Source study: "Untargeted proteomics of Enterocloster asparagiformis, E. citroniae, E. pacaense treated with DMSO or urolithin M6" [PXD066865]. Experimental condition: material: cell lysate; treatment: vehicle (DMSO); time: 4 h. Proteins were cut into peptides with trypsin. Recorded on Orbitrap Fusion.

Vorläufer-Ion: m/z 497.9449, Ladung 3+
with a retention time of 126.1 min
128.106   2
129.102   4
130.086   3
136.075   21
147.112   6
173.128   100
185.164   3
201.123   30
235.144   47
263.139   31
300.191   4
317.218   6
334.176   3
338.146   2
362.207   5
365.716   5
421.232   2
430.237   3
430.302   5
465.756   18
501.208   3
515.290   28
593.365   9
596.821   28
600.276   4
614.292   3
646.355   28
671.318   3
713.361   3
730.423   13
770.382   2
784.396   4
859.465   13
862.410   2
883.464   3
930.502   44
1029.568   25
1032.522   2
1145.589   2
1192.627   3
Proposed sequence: SLVYVAEHYLGLK - 99%
Explained intensity: 94%
Fragment assignments: 173.128 a2, 235.144 int(VY-28), 930.502 y8, 263.139 int(VY), 201.123 b2, 515.290 y9^2+, 596.821 y10^2+, 646.355 y11^2+, 1029.568 y9, 136.075 immonium Y, 465.756 y8^2+, 730.423 y6, 859.465 y7, 593.365 y5, 147.112 y1, 317.218 y3, 365.716 y6^2+, 430.302 y4, 362.207 int(VYV), 129.102 y1-18, 300.191 b3, 1192.627 y10, 130.086 y1-17, 501.208 int(AEHY), 334.176 int(YVA), 430.237 y7^2+, 421.232 y7-18^2+, 338.146 int(AEH)